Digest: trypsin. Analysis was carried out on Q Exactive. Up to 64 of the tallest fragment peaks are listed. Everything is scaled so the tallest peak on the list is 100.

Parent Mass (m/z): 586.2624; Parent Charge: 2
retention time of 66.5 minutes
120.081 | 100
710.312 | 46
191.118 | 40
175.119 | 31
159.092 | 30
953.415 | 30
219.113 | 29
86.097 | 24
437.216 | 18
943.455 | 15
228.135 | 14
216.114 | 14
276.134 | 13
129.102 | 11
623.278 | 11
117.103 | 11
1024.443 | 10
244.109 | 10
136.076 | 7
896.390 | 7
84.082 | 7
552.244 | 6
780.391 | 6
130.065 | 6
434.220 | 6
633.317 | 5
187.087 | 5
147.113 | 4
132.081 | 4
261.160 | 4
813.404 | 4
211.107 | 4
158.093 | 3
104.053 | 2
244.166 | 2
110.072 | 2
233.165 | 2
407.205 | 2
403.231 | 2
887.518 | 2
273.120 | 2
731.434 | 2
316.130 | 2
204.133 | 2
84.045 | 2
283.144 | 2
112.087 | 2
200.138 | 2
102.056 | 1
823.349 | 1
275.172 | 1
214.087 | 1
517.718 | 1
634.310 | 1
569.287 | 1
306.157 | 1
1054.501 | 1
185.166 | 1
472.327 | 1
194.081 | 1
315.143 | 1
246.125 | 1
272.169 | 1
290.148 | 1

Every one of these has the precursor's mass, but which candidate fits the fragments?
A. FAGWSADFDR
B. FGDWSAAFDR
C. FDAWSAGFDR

A fits best.

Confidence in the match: very high
Peak assignments: immonium R-NH3 = 112.087, immonium F = 120.081, y1-NH3 = 158.093, immonium W = 159.092, y1 = 175.119, a2 = 191.118, int GW-CO = 216.114, b2 = 219.113, int GW = 244.109, y2-NH3 = 273.120, b3 = 276.134, y2 = 290.148, y3 = 437.216, y4 = 552.244, y5 = 623.278, y6 = 710.312, y7 = 896.390, y8 = 953.415, y9 = 1024.443